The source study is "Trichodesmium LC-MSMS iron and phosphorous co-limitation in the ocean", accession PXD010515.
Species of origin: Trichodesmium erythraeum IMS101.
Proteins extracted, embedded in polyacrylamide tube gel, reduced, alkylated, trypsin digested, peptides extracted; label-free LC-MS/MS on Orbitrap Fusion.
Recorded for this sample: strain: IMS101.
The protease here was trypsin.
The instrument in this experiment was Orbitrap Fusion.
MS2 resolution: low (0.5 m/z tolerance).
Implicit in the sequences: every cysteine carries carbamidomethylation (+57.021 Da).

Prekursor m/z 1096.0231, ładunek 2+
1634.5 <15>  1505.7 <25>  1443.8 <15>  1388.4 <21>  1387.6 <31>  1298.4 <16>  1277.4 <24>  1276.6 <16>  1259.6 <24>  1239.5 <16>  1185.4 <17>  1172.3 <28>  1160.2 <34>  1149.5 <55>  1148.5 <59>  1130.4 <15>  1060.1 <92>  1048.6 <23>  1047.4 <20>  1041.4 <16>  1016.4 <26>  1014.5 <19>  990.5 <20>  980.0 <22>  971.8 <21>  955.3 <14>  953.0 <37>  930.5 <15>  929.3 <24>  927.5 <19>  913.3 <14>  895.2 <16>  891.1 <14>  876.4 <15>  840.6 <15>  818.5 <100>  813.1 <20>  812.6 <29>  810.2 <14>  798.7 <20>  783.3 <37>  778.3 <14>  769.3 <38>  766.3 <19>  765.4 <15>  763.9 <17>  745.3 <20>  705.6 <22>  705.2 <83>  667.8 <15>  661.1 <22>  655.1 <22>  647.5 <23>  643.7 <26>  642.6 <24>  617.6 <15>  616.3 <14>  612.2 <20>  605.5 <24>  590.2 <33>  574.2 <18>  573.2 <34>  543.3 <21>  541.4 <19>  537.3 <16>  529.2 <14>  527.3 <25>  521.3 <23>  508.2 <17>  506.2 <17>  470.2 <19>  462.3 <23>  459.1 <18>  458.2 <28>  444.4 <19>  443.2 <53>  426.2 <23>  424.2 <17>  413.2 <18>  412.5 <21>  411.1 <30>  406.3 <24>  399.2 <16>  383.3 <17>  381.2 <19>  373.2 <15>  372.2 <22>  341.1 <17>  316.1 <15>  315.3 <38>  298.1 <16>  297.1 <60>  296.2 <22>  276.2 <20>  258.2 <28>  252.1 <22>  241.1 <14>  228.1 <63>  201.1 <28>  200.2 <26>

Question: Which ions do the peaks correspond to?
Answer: 818.5: y7 | 705.2: y6 | 228.1: b2 | 297.1: b3-H2O | 1148.5: y10 | 315.3: b3 | 769.3: b7-H2O | 573.2: y5-NH3 | 590.2: y5 | 1387.6: y12-NH3 | 411.1: b4-NH3 | 200.2: a2 | 1505.7: y13 | 929.3: y8-NH3 | 1259.6: y11-NH3 | 462.3: y4 | 1388.4: y12-NH3 isotope | 1047.4: y9 | 276.2: y2 | 1276.6: y11 | 930.5: y8-NH3 isotope | 529.2: a5

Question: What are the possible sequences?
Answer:
1. NLSLEETQQTTQLDQGEEK, 0.99

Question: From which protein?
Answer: Transcription termination/antitermination protein NusG (nusG, Q119S5), residues 2 to 20.

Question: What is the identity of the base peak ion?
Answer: The peak at m/z 818.5 comes from y7, that is, the last 7 residues (LDQGEEK), charge 1+.

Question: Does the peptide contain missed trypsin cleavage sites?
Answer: No missed cleavages.

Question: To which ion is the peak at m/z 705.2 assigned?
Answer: m/z 705.2, ion y6, the last 6 residues (DQGEEK), charge 1+.